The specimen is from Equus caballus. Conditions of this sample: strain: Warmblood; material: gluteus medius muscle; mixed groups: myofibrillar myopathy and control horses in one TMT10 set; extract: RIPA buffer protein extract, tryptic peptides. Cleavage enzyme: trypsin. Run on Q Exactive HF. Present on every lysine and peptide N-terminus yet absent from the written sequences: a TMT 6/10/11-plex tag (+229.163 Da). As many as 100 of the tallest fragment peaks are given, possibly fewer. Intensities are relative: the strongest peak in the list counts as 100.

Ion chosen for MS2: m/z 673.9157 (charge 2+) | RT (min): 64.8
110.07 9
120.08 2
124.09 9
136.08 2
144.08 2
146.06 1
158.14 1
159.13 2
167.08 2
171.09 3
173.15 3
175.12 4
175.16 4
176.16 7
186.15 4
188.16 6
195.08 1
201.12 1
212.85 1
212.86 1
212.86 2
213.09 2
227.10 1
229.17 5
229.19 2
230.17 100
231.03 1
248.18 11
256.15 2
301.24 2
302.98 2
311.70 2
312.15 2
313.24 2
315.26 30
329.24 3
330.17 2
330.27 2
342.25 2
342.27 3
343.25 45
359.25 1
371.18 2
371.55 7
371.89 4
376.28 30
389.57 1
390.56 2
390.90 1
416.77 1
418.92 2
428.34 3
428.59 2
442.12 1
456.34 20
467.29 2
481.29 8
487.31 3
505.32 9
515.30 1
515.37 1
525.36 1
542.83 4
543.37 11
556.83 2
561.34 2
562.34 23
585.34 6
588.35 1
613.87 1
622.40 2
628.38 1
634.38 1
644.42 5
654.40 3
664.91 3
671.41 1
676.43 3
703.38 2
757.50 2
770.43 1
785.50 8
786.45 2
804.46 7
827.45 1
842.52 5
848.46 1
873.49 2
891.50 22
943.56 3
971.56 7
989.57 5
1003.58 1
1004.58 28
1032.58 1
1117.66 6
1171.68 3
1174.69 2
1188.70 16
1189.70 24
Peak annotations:
y1+ +K: 376.28
y2+ +E: 505.32
y3+ +G: 562.34
y5+ +EL: 804.46
y6+ +S: 891.50
y7+ +I: 1004.58
b1+ +I: 343.25
b2+ +I: 456.34
b3+ +S: 543.37
b5+ +EL: 785.50
b6+ +G: 842.52
b7+ +E: 971.56
y1-NH3+: 359.25
y2-H2O+: 487.31
y5-H2O+: 786.45
y6-H2O+: 873.49
b3-H2O+: 525.36
b4-H2O+: 654.40
a1+: 315.26
a2+: 428.34
a3+: 515.37
a5+: 757.50
a7+: 943.56
parent-H2O++: 664.91
int IS: 201.12
int ISE-H2O: 312.15
int ISE: 330.17
tag ion: 230.17
Candidate peptides:
1. IISELGEK (0.99)
PTMs: only the fixed ones; Molecular formula: C55[13C]8H109N11[15N]2O18; Error: -4.0 ppm; Share of listed intensity explained: 61%; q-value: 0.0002; Protein: Dihydrolipoyllysine-residue succinyltransferase component of 2-oxoglutarate dehydrogenase complex, mitochondrial (DLST, A0A3Q2H146); Residues: 435-442; Taxon: Equus caballus; Order not fixed by the main ion series: E4-L5